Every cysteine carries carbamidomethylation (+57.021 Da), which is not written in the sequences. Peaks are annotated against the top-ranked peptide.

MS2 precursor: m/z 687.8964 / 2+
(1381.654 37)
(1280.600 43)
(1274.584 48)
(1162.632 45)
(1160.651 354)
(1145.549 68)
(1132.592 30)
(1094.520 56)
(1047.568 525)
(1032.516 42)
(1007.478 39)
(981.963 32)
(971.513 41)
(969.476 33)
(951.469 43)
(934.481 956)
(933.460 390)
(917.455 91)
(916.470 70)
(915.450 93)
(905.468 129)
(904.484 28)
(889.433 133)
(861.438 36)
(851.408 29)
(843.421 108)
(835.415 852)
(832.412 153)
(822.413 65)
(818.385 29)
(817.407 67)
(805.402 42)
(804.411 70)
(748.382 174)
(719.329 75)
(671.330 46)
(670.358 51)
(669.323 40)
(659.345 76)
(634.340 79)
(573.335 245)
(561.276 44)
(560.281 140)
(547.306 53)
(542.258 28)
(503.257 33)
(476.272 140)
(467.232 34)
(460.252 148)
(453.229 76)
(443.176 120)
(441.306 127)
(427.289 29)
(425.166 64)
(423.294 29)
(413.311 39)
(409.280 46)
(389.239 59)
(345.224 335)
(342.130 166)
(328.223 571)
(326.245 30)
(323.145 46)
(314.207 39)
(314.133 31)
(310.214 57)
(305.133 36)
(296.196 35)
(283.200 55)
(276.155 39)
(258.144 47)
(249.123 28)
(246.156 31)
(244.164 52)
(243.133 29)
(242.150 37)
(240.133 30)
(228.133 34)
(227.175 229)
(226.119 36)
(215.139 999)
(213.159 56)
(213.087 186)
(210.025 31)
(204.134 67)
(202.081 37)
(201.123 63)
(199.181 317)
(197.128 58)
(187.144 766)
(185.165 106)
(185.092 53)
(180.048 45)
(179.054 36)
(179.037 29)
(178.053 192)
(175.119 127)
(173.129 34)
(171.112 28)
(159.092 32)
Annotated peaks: {"int SL-CO": 173.129, "int LV-CO": 185.165, "a2": 187.144, "b2-H2O": 197.128, "int LL-CO": 199.181, "int SL": 201.123, "int SN": 202.081, "int LV": 213.159, "b2": 215.139, "int LL": 227.175, "int LE": 243.133, "y2-H2O": 258.144, "y2": 276.155, "b3-H2O": 310.214, "int LLV": 326.245, "b3": 328.223, "y3": 389.239, "a4": 413.311, "b4-H2O": 423.294, "b4": 441.306, "y4": 476.272, "y5": 547.306, "y6": 634.340, "y7": 748.382, "y8-H2O": 817.407, "y8-NH3": 818.385, "y8": 835.415, "y9-H2O": 916.470, "y9-NH3": 917.455, "y9": 934.481, "y10": 1047.568, "y11": 1160.651}
Best match: TLLLVSNSASLEK
Assignment confidence: 99%
Molecular formula: C60H107N15O21
Mass error: +1.2 ppm
Share of listed intensity explained: 59%
Bond coverage: 10 of 12

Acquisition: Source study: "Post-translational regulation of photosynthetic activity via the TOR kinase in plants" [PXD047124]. The specimen is from Nicotiana benthamiana. Conditions of this sample: material: leaf; treatment: biotin labelling; extract: streptavidin enrichment of biotinylated proteins. Digestion protease: trypsin. Recorded with HCD fragmentation (instrument: Q Exactive).